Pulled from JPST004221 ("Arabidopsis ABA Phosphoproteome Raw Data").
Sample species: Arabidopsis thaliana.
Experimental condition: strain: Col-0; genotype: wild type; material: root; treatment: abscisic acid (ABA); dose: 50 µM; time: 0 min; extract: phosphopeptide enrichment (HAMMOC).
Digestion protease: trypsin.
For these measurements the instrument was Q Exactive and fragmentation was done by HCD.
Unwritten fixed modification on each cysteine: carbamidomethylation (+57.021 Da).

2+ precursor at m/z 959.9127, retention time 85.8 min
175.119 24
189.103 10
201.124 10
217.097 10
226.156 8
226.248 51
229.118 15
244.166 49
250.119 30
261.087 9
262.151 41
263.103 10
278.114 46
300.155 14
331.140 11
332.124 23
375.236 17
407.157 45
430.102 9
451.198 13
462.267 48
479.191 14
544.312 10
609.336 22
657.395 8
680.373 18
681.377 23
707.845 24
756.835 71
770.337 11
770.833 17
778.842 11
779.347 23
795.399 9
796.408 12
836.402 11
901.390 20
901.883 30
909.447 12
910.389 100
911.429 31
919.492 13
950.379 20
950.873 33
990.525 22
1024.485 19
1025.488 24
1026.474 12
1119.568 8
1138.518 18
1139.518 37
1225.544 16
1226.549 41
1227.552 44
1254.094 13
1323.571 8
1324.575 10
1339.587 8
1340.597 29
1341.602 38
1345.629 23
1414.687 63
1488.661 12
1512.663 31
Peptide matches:
- NYEPS[Phospho]EEAFDINSVPK 0.99
Modifications: phosphorylation on S5; Elemental formula: C81H120N19O33P; Explained intensity: 29%; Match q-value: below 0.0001; Observed mass: 1917.811 Da
Peak assignments:
y2-H2O	226.156
y2	244.166
a2	250.119
b2-NH3	261.087
b2	278.114
b3	407.157
y5	544.312
y6	657.395
y13-H3PO4++	707.845
y13++	756.835
y8	919.492
y9	990.525
y10	1119.568
y13-H3PO4	1414.687
y13	1512.663